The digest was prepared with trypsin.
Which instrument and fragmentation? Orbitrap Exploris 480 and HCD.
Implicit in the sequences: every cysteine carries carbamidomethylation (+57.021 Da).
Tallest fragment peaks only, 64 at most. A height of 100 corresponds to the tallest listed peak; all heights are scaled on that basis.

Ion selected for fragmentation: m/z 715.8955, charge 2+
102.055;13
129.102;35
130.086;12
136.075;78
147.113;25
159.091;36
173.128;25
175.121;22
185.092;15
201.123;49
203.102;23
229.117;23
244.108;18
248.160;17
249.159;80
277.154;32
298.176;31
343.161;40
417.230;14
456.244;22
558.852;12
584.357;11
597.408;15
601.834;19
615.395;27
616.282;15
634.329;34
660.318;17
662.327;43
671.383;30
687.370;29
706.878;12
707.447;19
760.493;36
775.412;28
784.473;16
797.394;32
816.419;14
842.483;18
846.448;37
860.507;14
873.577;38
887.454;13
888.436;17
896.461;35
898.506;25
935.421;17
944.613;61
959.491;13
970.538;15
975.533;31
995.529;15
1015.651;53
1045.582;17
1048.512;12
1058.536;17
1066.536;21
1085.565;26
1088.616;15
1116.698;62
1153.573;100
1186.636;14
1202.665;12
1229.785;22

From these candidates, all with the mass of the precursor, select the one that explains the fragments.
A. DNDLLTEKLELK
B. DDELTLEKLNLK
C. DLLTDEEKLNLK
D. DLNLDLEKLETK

Selected: D, DLNLDLEKLETK. b and y ions matched in the spectrum: 2 for A, 1 for B, 4 for C and 10 for D.

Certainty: 0.90
Interpreted peaks: a2 = 201.123; b3 = 343.161; y1-H2O = 129.102; b11-NH3^2 = 634.329; y8 = 975.533; y1 = 147.113; b2 = 229.117; b4 = 456.244; y10^2 = 601.834; y2 = 248.160; y9 = 1088.616; y7 = 860.507; Imm-E = 102.055; y1-NH3 = 130.086; p-H2O^2 = 706.878; y10 = 1202.665
Further peaks fit a co-eluting peptide: TTLTAAITTVLAKK [z=2] - b2 = 203.102; y7 = 760.493; y8 = 873.577; y9 = 944.613; y10 = 1015.651; y11 = 1116.698; y12 = 1229.785